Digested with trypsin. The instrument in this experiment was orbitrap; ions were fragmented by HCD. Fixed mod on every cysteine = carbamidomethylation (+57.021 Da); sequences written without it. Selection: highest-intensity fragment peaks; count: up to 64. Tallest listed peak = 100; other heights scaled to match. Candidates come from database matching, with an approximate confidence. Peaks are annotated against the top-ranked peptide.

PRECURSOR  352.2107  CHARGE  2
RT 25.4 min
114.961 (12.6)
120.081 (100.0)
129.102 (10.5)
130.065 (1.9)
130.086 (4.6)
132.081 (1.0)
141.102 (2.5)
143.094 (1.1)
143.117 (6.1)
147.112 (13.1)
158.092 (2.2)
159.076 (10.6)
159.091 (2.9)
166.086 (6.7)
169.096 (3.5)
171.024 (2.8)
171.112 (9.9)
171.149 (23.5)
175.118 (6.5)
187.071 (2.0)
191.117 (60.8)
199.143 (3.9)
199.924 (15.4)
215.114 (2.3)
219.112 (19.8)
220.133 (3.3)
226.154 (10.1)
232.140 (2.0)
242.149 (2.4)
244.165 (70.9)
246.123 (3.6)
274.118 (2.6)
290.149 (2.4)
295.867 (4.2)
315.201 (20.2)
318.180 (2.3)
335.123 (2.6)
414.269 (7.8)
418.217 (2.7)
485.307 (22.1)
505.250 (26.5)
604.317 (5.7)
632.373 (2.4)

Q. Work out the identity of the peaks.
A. y_1 = 147.112; y_2 = 244.165; y_3 = 315.201; y_4 = 414.269; y_5 = 485.307; y_6 = 632.373; b_2 = 219.112; b_3 = 290.149; y_1-H2O = 129.102; y_1-NH3 = 130.086; y_2-H2O = 226.154; a_2 = 191.117; internal AP-CO = 141.102; internal AV-CO = 143.117; internal AP = 169.096; internal AV = 171.112; internal AVA = 242.149; internal FAV = 318.180; immonium F = 120.081

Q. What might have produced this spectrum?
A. AFAVAPK [very high]

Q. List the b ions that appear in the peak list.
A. b2 and b3.

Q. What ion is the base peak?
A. m/z 120.081 is immonium F: the immonium ion of phenylalanine.